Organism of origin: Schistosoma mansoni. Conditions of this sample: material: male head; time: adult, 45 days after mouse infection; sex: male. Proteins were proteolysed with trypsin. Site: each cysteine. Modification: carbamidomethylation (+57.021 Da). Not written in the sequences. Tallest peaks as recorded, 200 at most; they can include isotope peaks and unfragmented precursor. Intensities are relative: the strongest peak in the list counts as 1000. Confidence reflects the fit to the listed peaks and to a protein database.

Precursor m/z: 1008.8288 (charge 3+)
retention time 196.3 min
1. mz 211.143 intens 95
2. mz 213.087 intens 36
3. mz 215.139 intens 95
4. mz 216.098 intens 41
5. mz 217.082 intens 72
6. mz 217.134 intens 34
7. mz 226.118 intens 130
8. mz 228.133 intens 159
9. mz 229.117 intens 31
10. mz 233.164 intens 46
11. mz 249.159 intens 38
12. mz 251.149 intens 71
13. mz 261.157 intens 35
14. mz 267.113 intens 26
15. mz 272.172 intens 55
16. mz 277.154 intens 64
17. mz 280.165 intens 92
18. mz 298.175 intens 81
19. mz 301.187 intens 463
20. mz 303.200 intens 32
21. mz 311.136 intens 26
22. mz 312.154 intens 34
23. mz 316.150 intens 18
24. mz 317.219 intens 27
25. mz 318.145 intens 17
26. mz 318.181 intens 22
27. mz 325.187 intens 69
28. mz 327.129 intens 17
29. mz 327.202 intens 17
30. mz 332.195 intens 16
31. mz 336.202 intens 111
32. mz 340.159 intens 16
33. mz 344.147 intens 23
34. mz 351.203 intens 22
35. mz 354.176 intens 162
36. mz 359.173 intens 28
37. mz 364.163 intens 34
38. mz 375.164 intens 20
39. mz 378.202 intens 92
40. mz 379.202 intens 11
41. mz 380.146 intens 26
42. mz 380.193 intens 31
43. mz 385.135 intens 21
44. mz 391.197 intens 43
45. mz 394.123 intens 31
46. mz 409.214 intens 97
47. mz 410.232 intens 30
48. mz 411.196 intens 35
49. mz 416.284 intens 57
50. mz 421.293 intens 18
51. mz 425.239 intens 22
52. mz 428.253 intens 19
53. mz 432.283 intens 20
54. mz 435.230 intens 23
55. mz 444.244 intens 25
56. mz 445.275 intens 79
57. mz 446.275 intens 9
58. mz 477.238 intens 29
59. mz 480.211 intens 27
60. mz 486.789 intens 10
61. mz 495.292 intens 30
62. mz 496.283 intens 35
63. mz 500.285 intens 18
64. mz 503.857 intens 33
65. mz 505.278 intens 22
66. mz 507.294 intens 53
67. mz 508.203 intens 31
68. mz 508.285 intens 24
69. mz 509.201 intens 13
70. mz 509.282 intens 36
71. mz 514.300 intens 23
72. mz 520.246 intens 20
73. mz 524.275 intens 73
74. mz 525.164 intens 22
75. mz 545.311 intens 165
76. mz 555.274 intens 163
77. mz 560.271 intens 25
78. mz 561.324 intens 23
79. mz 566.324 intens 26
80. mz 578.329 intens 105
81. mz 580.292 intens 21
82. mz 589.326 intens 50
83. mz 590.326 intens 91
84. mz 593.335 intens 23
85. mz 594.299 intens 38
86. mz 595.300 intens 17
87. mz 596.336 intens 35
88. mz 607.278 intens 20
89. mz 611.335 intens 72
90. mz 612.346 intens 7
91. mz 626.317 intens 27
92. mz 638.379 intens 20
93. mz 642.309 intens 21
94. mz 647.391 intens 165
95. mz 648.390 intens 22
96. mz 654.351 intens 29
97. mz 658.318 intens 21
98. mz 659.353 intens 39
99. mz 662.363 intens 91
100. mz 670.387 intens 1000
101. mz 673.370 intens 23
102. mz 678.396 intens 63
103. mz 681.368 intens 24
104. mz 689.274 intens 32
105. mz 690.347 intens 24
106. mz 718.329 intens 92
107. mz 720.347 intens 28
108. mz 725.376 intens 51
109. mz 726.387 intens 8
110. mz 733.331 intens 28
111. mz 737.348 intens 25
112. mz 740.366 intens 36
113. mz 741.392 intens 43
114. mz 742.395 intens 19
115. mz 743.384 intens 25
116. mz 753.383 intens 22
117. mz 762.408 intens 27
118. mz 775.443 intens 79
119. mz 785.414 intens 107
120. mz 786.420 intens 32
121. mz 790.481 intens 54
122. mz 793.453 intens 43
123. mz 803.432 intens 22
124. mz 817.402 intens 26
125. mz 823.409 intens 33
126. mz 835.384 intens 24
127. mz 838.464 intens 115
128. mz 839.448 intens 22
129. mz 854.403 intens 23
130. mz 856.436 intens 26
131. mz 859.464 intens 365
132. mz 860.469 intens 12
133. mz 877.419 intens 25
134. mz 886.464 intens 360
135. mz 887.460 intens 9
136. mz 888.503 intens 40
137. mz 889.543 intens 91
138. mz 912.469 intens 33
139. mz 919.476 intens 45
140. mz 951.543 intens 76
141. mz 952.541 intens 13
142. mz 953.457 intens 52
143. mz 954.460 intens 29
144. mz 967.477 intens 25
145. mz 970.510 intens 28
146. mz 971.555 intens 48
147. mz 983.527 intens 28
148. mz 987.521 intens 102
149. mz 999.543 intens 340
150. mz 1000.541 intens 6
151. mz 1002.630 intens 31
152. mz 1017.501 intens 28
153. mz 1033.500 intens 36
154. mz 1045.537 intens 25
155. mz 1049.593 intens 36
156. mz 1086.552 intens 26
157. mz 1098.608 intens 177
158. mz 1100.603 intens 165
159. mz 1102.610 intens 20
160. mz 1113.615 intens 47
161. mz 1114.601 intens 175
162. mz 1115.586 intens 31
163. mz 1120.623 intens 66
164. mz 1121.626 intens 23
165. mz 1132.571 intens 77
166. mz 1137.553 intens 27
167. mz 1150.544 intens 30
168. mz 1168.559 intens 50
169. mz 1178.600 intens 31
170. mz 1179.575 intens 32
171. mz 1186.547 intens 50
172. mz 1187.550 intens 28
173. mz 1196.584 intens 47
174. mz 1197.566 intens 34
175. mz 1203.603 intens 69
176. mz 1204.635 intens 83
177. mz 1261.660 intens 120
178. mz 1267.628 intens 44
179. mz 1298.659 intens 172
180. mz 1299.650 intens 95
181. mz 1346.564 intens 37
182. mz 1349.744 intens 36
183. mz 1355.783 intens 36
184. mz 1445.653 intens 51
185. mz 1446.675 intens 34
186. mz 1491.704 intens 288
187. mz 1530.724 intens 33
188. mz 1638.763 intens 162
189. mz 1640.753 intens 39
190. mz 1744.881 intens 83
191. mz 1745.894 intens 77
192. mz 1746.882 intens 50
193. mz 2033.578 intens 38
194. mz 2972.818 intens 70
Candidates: {"GIKPEHIITMMYDDIAYNLM(+15.99)NPFPGK": "fairly confident"}
Calculated monoisotopic mass: 3023.4595 Da
Precursor mass error: +1.7 ppm
Explained intensity: 10%
Backbone bonds with an ion: 10 of 25
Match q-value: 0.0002
Precursor neutral mass: 3023.465 Da
Order not fixed by the main ion series: G1-H6, I8-T9, M11-I15, Y17-N18, L19-M20, P22-F23, P24-K26
Fragment annotation:
301.187,y3
545.311,y5
659.353,y6
919.476,y8
1196.584,y10
1267.628,y11
662.363,b6
775.443,b7
495.292,b9++
1120.623,b10
742.395,y7-CH4SO
507.294,b5-H2O
508.285,b5-NH3
1102.610,b10-H2O
1121.626,b10 M+1